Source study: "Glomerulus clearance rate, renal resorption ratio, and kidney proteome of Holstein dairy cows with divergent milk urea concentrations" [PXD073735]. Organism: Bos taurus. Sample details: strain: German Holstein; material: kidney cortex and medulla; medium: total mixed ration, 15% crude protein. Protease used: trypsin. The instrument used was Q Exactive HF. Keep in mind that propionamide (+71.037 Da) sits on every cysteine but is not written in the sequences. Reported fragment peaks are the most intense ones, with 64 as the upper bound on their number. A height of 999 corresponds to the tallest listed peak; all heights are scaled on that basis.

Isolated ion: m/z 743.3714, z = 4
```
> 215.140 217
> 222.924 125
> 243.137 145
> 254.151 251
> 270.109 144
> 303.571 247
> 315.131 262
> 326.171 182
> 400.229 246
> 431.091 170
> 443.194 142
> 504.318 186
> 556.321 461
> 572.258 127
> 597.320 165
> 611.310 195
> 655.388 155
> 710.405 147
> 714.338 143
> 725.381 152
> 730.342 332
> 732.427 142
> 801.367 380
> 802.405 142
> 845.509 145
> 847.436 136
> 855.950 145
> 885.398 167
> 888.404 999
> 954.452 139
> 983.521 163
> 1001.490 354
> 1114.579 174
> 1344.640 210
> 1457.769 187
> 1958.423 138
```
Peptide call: AQDLGDTTTLEDPGVITEILSAYQEYK (probable, 90%)
Modified residues: none | Molecular formula: C130H204N30O49 | Calculated monoisotopic mass: 2969.4393 Da | Error: +5.8 ppm | Bond coverage: 8 of 26 | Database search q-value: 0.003 | Neutral mass: 2969.456 Da
Matched peaks: {"y5": 730.342, "y6": 801.367, "y7": 888.404, "y8": 1001.490, "y9": 1114.579, "y12": 1457.769, "y15²⁺": 855.950, "b3": 315.131, "y15-NH3²⁺": 847.436, "b9-H2O": 885.398, "internal TL": 215.140, "internal PGV": 254.151, "internal DPG": 270.109, "internal PGVITE": 597.320}